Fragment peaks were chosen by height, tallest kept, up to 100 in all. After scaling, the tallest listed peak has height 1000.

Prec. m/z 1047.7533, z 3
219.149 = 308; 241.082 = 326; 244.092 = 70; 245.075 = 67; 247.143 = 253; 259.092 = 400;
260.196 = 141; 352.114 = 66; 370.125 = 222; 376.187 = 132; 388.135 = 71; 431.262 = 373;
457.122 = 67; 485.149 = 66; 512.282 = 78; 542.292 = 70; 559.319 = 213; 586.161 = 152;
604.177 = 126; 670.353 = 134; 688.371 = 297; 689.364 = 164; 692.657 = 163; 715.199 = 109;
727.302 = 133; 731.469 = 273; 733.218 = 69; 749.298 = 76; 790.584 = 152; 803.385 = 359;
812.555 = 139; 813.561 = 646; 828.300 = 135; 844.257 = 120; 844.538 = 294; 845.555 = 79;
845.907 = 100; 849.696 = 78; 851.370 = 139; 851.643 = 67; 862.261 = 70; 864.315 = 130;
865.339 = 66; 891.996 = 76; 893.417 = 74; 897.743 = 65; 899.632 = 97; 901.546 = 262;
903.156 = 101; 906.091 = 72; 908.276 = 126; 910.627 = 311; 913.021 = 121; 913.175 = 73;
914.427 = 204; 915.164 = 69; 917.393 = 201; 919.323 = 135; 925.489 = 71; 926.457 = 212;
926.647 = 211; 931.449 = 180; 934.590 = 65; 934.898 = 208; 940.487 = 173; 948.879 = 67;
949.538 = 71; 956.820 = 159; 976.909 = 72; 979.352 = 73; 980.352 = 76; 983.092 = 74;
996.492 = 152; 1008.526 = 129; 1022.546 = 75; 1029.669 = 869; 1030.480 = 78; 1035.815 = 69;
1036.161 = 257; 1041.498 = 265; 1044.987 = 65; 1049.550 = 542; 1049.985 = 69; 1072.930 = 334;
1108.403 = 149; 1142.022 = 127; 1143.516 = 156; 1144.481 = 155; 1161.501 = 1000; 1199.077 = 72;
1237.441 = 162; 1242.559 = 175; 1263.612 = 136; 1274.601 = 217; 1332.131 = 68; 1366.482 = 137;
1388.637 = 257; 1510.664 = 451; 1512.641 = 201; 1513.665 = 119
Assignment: FVEEEDDDEEEEEENLDDQDEQGNLK (prob. 0.99)
Modifications: none
Elemental formula: C126H185N31O63
Error: +4.9 ppm
Matched intensity: 33%
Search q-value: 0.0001
Protein's organism: Homo sapiens
Precursor neutral mass: 3140.238 Da
Order taken from the database: F1-V2, E4-D6, G23-N24, L25-K26
Ions assigned: 260.196 y2 +LK, 431.262 y4 +GN, 559.319 y5 +Q, 688.371 y6 +E, 803.385 y7 +D, 931.449 y8 +Q, 1161.501 y10 +DD, 1274.601 y11 +L, 1388.637 y12 +N, 247.143 b2 +FV, 376.187 b3 +E, 749.298 b6 +EED, 864.315 b7 +D, 979.352 b8 +D, 1108.403 b9 +E, 1237.441 b10 +E, 1366.482 b11 +E, 542.292 y5-NH3, 670.353 y6-H2O, 914.427 y8-NH3, 1144.481 y10-NH3, 1072.930 y18-H2O 2+, 219.149 a2, 370.125 EEE-H2O internal, 388.135 EEE internal, 980.352 b8 M+1

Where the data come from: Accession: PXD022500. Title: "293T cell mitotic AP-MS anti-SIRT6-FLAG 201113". organism=Homo sapiens. Sample details: strain: HEK293T; material: cells; treatment: paclitaxel (mitotic arrest); time: mitosis; medium: DMEM with 10% fetal bovine serum; extract: anti-FLAG immunoprecipitation, in-gel digest. Digestion of the proteins employed trypsin. These are HCD spectra acquired on Q Exactive HF.